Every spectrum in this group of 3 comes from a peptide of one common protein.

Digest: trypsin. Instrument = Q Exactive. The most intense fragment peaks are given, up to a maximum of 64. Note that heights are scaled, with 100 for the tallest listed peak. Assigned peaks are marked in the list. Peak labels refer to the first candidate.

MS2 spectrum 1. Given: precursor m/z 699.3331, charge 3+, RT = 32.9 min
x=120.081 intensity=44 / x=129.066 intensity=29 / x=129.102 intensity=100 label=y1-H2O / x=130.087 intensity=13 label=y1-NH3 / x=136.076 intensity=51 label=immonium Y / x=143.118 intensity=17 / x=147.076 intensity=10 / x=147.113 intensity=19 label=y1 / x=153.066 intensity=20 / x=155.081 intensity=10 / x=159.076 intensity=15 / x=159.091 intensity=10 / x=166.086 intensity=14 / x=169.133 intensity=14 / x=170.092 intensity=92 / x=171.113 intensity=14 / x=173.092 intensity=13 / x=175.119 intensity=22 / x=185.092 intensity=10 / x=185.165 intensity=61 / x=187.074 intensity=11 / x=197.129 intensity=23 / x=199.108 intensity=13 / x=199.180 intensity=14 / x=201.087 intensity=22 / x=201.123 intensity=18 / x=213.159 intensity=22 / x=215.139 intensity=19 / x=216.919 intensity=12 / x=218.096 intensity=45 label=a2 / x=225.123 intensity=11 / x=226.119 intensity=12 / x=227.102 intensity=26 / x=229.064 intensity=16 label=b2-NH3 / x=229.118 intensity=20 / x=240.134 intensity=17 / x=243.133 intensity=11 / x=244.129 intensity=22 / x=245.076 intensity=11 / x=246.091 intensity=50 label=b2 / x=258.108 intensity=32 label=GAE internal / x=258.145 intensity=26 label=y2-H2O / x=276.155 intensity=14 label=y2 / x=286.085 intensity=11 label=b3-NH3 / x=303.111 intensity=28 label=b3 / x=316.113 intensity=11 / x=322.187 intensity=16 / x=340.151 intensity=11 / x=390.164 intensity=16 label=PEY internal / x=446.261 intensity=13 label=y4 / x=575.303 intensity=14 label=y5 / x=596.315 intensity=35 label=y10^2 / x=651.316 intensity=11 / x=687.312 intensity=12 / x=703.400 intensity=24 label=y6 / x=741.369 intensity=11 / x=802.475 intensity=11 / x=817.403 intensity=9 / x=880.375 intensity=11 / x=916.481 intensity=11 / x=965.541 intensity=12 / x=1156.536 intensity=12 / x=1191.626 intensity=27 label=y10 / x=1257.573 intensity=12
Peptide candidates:
#1 NMGAEIDSSPEYVKEAVEK	99%

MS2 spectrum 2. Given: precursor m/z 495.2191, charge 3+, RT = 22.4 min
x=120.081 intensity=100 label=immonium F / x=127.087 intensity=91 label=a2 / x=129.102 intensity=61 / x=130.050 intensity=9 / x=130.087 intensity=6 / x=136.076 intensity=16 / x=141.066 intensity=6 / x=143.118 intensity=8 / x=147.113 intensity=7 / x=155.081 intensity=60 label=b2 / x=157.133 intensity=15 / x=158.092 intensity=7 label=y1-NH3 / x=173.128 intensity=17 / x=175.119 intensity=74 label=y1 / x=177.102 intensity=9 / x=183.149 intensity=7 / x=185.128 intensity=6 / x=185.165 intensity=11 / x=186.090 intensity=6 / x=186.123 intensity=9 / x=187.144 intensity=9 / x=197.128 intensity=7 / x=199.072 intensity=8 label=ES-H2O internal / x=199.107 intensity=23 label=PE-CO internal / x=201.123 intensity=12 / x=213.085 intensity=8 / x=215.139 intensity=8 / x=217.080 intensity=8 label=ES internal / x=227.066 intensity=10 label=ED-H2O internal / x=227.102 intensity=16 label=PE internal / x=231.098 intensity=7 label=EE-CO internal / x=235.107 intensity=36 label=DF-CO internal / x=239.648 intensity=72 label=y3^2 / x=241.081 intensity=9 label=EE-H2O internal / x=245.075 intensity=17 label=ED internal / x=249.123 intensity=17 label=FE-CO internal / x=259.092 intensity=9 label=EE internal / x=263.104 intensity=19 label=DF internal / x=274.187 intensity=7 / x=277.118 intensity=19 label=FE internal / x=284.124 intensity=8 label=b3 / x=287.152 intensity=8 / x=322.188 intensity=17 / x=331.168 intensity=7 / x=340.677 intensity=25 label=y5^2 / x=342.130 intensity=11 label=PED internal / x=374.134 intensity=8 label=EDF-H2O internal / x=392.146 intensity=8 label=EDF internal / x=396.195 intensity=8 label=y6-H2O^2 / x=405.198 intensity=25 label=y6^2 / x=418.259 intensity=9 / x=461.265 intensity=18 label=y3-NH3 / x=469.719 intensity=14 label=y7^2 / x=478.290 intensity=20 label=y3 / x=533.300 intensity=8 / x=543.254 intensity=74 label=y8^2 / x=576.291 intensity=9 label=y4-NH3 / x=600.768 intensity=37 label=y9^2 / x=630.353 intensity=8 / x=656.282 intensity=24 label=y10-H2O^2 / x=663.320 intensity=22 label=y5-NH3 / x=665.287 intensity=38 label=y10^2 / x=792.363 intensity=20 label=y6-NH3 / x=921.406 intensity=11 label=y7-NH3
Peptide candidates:
#1 GPEDFEESDFRR	99%

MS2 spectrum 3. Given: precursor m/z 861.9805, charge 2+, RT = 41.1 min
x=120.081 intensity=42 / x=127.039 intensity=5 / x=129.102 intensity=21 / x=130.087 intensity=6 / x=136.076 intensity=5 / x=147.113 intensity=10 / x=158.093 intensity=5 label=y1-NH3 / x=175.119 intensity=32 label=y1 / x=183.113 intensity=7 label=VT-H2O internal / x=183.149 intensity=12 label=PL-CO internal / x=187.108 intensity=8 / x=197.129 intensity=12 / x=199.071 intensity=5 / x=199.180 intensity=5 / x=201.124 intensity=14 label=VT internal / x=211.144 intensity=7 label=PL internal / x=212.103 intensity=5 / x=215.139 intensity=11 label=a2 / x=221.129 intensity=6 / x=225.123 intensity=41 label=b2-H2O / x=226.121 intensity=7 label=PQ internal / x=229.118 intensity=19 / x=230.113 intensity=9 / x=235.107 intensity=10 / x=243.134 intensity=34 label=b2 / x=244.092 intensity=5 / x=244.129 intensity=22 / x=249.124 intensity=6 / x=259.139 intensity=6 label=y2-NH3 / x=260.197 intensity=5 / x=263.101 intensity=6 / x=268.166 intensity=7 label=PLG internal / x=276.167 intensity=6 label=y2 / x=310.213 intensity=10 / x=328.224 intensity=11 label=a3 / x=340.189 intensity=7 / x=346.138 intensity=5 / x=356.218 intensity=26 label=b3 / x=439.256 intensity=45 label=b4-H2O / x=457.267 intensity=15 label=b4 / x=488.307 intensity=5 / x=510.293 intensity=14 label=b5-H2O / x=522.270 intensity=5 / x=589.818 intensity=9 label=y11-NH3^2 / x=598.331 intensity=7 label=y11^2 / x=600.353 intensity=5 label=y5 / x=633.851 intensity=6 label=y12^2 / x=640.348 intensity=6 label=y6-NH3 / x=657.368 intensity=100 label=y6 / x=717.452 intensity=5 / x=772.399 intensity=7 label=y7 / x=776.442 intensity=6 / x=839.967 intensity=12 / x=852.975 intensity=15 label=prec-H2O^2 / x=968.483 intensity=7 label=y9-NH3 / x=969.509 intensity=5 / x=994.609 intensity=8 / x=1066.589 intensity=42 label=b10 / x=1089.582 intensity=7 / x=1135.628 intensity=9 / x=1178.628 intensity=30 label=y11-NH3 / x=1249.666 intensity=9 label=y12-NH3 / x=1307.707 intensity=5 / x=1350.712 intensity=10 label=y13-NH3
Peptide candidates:
#1 (+42.01)-SLLTAPLGRDGPQVTR	99%

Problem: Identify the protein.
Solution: Aldo-keto reductase yakc [NADP(+)] (AA0117_g10510, A0A177DGT1, Alternaria alternata).

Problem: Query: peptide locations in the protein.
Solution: SLLTAPLGRDGPQVTR (2-17), NMGAEIDSSPEYVKEAVEK (90-108), GPEDFEESDFRR (219-230).

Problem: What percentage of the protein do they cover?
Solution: Sequence coverage: 47/365 residues, 13%.